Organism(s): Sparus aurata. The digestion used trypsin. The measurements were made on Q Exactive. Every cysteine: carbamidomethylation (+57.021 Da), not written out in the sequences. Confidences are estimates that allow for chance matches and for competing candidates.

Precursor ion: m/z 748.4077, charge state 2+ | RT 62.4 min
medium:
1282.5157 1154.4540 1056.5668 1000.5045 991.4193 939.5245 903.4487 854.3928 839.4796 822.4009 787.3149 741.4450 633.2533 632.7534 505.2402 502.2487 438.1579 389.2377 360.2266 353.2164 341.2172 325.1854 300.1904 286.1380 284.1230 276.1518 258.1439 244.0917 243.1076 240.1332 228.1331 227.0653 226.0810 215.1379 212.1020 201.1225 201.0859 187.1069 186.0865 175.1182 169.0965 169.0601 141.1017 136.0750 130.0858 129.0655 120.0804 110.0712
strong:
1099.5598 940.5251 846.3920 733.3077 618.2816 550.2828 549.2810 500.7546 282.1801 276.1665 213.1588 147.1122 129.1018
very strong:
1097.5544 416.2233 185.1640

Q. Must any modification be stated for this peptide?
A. No, nothing to report.

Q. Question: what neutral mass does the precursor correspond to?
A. 1494.801 Da, which is the difference m/z − 1.00728 multiplied by 2.

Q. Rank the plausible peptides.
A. LVSVPPPSSQLDTR (prob. 99%)

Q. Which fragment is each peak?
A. {"y1": 175.1182, "y2": 276.1665, "y8": 903.4487, "y9": 1000.5045, "y9++": 500.7546, "y10": 1097.5544, "y10++": 549.2810, "b2": 213.1588, "b3": 300.1904, "b3-H2O": 282.1801, "a2": 185.1640}

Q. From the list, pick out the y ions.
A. y1, y2, y8, y9 and y10.

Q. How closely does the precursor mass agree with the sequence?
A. The theoretical value, m/z 748.4094, yields a relative error of -2.2 ppm.

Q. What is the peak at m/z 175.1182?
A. Ion: y1. m/z: 175.1182. Corresponds to the last residue (R), charge 1+.